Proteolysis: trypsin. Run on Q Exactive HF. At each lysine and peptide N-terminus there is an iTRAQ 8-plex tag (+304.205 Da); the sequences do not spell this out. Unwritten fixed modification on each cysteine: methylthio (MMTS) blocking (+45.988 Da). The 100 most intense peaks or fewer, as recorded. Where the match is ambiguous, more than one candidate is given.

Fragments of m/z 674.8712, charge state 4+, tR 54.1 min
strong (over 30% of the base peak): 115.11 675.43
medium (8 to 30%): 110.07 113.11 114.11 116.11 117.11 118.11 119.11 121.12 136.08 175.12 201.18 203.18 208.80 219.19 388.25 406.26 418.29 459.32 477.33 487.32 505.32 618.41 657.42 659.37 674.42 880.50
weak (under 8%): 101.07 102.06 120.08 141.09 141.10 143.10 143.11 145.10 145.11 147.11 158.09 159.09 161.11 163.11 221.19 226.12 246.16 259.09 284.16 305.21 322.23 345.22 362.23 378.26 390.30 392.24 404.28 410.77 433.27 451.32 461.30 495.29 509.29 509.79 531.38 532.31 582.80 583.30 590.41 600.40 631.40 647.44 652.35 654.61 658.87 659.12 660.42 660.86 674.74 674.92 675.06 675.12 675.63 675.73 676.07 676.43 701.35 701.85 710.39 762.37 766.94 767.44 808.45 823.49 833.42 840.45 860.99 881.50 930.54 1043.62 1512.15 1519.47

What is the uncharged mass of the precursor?
The value is 2695.456 Da, the product of (m/z − 1.00728) and 4.

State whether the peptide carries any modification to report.
Yes. On the peptide: oxidation on M7.

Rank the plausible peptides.
LLEYGHM(+15.99)LVQEQDNVKR - 99%

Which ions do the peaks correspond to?
y1+ 175.12
y4++ 410.77
y6++ 532.31
y8++ 660.86
y9++ 710.39
y10++ 766.94
y11++ 840.45
b1+ 418.29
b2+ 531.38
b3+ 660.42
b4+ 823.49
b5+ 880.50
b6++ 509.29
b7++ 582.80
y1-NH3+ 158.09
y8-NH3++ 652.35
y11-CH4SO++ 808.45
a1+ 390.30
precursor-CH4SO++++ 658.87
imm Q 101.07
imm E 102.06
imm H 110.07
imm Y 136.08
whole tag 305.21
reporter 113.11
reporter 114.11
reporter 115.11
reporter 116.11
reporter 117.11
reporter 118.11
reporter 119.11
reporter 121.12
b6++ M+1 509.79
b7++ M+1 583.30
precursor-CH4SO++++ M+1 659.12
precursor-CH4SO++++ M+2 659.37
y10++ M+1 767.44
b5+ M+1 881.50

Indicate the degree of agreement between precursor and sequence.
Theoretical m/z 674.8717; mass error -0.7 ppm.

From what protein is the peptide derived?
Ribulose bisphosphate carboxylase/oxygenase activase, chloroplastic (CFC21_052578, A0A9R1G912), residues 383 to 399 (not unique: other genes encoding it, 9).